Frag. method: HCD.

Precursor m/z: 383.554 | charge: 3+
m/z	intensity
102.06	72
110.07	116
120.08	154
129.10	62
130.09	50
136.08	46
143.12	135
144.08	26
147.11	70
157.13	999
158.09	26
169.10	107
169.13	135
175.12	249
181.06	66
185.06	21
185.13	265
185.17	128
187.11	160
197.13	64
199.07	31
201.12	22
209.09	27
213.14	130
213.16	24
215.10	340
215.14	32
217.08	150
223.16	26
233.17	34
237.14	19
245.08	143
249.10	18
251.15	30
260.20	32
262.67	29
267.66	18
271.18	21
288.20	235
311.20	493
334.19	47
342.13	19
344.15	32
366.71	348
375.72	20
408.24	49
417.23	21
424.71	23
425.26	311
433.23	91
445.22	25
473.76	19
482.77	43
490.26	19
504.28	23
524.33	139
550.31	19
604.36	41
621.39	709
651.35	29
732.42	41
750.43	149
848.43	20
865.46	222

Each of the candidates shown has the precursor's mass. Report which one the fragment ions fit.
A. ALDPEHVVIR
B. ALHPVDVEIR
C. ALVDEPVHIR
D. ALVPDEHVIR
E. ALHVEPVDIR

Best fit: C
The matched b and y ions number 4 for A, 6 for B, 14 for C, 8 for D and 5 for E.

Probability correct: 99%
Fragment matches: imm E 102.06, imm H 110.07, a2+ 157.13, y1-NH3+ 158.09, int(PV-CO) 169.13, y1+ 175.12, b2+ 185.13, int(LV-CO) 185.17, int(VD-CO) 187.11, int(PV) 197.13, y3++ 213.14, int(LV) 213.16, int(VD) 215.10, int(DE-CO) 217.08, int(HI-CO) 223.16, int(VH) 237.14, int(DE) 245.08, int(HI) 251.15, y4++ 262.67, y2-NH3+ 271.18, y2+ 288.20, y5++ 311.20, int(PVH) 334.19, int(DEP) 342.13, int(VDE) 344.15, y6-H2O++ 366.71, y6++ 375.72, y3-NH3+ 408.24, y7-NH3++ 424.71, y3+ 425.26, y7++ 433.23, y8-H2O++ 473.76, y8++ 482.77, y4+ 524.33, y5-NH3+ 604.36, y5+ 621.39, y6-H2O+ 732.42, y6+ 750.43, y7-NH3+ 848.43, y7+ 865.46